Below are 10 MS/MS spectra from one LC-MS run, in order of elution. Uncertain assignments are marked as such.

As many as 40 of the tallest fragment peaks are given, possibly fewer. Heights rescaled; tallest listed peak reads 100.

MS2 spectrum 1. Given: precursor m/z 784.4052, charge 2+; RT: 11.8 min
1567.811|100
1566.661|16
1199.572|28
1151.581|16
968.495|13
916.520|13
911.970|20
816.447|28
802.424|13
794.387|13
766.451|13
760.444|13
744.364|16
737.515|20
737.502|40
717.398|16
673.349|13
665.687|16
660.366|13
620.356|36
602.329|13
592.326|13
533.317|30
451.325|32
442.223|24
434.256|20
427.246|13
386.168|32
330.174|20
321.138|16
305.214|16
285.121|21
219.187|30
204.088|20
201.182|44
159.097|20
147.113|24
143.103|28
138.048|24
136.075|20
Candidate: no reliable match

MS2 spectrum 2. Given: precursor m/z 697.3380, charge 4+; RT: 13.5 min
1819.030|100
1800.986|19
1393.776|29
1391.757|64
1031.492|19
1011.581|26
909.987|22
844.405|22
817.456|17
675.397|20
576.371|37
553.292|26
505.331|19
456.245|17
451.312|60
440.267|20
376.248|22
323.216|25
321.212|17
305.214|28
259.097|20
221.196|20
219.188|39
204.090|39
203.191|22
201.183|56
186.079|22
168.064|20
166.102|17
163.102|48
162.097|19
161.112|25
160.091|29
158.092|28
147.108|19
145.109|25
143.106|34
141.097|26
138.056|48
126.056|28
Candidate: no confident match

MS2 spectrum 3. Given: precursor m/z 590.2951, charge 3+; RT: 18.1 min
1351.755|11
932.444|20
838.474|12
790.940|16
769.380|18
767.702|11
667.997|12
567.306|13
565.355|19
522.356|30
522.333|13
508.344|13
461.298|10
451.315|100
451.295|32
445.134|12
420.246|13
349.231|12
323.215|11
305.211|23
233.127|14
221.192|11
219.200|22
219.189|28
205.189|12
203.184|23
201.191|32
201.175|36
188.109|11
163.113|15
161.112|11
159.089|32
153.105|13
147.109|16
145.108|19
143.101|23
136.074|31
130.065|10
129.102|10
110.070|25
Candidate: unknown

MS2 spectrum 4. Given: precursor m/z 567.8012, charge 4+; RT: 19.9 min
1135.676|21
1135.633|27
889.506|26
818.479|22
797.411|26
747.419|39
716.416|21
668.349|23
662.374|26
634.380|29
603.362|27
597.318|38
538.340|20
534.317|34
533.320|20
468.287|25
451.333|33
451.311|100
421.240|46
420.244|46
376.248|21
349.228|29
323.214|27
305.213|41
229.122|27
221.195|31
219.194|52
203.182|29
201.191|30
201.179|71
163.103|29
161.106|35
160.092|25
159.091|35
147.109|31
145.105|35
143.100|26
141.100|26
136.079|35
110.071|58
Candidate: (+304.21)-ASAAGRAANGDINAADSK(+304.21)
Confidence in the match: probable, 90%
Other contenders: none
Matched intensity: 24%
Cleavages seen: 7 of 17
Annotated peaks:
- cleaved tag, 305.213
- b(1), 376.248
- y(1), 451.311
- b(3), 534.317
- y(2), 538.340
- a(5), 634.380
- b(5), 662.374
- b(6), 818.479
- b(7), 889.506

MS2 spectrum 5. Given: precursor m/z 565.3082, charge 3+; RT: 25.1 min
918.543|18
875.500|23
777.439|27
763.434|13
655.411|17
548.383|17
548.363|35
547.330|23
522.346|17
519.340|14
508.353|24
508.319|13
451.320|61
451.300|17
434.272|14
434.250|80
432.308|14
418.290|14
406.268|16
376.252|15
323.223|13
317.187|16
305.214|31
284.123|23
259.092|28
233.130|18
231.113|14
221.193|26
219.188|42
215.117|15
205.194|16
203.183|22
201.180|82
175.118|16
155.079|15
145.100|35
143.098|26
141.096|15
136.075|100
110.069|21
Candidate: none found

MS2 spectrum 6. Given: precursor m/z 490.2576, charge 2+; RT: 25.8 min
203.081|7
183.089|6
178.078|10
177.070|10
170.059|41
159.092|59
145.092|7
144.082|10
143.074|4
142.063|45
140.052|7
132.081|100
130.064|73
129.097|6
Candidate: no peptide assigned

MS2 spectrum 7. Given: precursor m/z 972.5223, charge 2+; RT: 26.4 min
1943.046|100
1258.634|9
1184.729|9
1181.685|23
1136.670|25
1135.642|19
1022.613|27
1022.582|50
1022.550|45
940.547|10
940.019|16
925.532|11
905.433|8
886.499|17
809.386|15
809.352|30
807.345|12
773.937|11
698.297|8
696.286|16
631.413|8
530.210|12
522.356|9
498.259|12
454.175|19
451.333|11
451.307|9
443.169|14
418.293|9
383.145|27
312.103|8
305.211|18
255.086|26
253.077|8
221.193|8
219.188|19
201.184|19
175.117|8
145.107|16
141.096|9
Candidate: no peptide assigned

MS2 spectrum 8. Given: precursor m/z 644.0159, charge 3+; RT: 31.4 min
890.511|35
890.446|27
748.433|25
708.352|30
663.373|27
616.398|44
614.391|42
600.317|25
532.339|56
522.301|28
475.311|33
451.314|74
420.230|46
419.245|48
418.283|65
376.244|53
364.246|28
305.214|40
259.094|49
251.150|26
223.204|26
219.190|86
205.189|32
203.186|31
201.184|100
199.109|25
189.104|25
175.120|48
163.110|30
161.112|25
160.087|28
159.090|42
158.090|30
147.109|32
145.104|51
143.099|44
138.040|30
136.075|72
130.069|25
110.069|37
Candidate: no reliable match

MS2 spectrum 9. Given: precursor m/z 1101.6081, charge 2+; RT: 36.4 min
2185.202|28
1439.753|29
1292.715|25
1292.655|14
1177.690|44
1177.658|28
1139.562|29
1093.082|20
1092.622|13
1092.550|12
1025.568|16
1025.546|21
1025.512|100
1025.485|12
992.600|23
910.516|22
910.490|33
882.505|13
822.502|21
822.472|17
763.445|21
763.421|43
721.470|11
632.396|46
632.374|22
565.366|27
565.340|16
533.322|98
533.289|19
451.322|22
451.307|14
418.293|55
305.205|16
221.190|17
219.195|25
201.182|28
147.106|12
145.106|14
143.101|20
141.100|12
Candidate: (+304.21)-LDVMFNNAGITGVNK(+304.21) selected as M+1
Confidence in the match: probable, 90%
Other contenders: none
Matched intensity: 42%
Cleavages seen: 10 of 14
Annotated peaks:
- b(1), 418.293
- y(1), 451.322
- b(2), 533.322
- y(2), 565.366
- b(3), 632.396
- b(4), 763.421
- y(5), 822.502
- a(5), 882.505
- b(5), 910.490
- y(7), 992.600
- parent-NH3 2+, 1092.622
- y(9), 1177.690

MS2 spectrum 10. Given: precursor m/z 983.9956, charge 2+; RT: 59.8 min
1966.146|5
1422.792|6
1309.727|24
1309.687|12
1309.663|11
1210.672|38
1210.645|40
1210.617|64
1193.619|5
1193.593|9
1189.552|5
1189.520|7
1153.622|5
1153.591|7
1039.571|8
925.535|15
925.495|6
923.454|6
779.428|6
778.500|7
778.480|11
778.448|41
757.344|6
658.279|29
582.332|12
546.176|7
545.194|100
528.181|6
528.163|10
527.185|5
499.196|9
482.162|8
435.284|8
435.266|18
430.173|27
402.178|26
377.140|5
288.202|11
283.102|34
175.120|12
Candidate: none found

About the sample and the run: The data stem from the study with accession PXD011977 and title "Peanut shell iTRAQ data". The sample is from Arachis hypogaea. The protein sample was treated with trypsin for digestion. What were the spectra measured on? TripleTOF 5600.